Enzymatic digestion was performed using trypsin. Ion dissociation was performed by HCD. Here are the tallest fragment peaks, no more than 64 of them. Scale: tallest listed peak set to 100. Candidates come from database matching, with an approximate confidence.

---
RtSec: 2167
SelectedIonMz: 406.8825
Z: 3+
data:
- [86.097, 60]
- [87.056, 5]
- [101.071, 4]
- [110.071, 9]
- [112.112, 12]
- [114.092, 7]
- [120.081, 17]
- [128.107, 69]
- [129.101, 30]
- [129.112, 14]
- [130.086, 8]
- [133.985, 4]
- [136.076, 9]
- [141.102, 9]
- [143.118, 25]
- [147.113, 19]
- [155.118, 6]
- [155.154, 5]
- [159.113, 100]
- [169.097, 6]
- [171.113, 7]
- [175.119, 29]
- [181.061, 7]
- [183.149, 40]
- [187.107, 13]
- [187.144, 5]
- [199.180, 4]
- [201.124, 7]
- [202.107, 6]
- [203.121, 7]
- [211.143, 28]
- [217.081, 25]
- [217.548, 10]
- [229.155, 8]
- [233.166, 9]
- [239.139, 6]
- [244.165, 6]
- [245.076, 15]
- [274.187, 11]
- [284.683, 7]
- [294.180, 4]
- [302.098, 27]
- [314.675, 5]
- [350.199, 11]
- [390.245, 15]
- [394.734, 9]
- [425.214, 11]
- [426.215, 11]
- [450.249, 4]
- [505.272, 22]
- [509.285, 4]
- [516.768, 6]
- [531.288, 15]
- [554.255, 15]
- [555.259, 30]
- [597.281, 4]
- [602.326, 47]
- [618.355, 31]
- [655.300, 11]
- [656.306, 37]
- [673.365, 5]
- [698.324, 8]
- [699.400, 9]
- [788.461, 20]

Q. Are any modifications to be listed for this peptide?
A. None.

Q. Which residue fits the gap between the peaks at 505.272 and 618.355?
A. A gap of 113.083 fits leucine or isoleucine (L/I), residue mass 113.084.

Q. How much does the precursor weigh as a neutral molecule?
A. It is 1217.626 Da, since (m/z − 1.00728) × 3 gives that value.

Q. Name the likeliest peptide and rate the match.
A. SVDEGLLDSKR
Conf.: very strong, 99%

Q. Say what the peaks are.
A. 86.097 imm(L/I), 129.112 imm(R), 159.113 a2, 169.097 b2-H2O, 175.119 y1, 187.107 b2, 302.098 internal-DEG, 390.245 y3, 394.734 y7++, 450.249 y8-H2O++, 505.272 y4, 516.768 y9++, 618.355 y5, 788.461 y7

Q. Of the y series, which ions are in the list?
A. y1, y3, y4, y5, y7 and y9.